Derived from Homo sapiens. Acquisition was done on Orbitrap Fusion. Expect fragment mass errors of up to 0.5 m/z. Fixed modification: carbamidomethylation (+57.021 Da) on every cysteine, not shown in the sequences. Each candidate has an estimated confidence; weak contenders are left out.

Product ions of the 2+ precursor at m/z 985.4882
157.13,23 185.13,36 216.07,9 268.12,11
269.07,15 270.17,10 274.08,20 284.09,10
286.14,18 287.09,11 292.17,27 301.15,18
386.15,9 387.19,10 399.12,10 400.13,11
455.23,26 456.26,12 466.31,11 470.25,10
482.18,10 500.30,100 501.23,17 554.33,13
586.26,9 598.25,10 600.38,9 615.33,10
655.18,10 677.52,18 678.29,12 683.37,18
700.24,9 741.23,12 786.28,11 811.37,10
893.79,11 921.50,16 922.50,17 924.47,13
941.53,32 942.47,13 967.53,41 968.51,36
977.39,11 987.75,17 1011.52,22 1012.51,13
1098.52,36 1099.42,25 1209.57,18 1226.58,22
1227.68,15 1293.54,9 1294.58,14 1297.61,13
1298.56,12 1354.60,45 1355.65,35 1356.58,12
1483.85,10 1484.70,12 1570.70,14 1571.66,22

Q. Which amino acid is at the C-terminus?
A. K, that is, lysine.

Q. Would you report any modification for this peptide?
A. Yes, this peptide carries a heavy SILAC label on K19.

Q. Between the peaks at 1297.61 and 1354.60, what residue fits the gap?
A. Gap 56.99: glycine (G), residue mass 57.02.

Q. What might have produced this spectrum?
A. AIGSASEGAQSSLQEVYHK[Label:13C(6)15N(2)]
Assignment confidence: very high, 99%
Other contenders: n/a

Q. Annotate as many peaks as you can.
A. 1354.60: y12; 185.13: b2; 1098.52: y9; 1355.65: y12 isotope; 292.17: y2; 455.23: y3; 1099.42: y9 isotope; 157.13: a2; 1226.58: y10; 1011.52: y8; 274.08: y2-H2O; 683.37: y5; 1209.57: y10-NH3; 301.15: a4; 1227.68: y10 isotope; 1570.70: y14; 1297.61: y11; 1012.51: y8 isotope; 924.47: y7; 554.33: y4; 1298.56: y11 isotope; 400.13: b5; 598.25: b7-H2O; 811.37: y6; 1483.85: y13

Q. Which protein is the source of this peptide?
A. Proteasome subunit alpha type-5 (PSMA5, P28066), residues 169 to 187.

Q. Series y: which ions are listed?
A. y2, y3, y4, y5, y6, y7, y8, y9, y10, y11, y12, y13 and y14.

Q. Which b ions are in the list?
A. b2 and b5.